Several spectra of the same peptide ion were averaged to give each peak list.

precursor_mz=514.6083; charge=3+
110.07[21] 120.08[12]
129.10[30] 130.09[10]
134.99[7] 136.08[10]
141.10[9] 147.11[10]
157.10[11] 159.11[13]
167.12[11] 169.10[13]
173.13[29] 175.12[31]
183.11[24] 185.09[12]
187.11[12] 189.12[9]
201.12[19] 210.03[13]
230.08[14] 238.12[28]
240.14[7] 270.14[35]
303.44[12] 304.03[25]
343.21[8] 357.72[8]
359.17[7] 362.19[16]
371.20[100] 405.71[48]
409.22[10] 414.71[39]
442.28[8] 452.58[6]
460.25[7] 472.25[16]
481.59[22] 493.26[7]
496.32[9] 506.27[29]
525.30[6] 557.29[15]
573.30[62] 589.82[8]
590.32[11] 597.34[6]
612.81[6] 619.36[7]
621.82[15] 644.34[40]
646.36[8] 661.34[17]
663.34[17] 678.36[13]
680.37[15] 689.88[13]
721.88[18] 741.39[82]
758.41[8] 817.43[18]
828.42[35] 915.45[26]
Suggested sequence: VSLEKNDHLM[Oxidation]LAR [firm, 99%]
Bonds covered: 7 of 12
From protein: Glucose-1-phosphate adenylyltransferase (glgC, P0A6V1)
Order not shown by the fragments: K5-H8, M10-A12
Interpreted peaks:
110.07	immonium H
159.11	a2
169.10	b2-H2O
175.12	y1
187.11	b2
442.28	y4-CH4SO
452.58	y11^3
481.59	y12^3
506.27	y4
525.30	y9-CH4SO^2
557.29	y9^2
589.82	y10-CH4SO^2
590.32	y10-CH4SO^2 iso1
612.81	y10-H2O^2
619.36	y5
621.82	y10^2
646.36	y11-CH4SO^2
678.36	y11^2
689.88	y12-CH4SO^2
721.88	y12^2

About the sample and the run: The analysed material came from Escherichia coli. Fragmentation was done with HCD.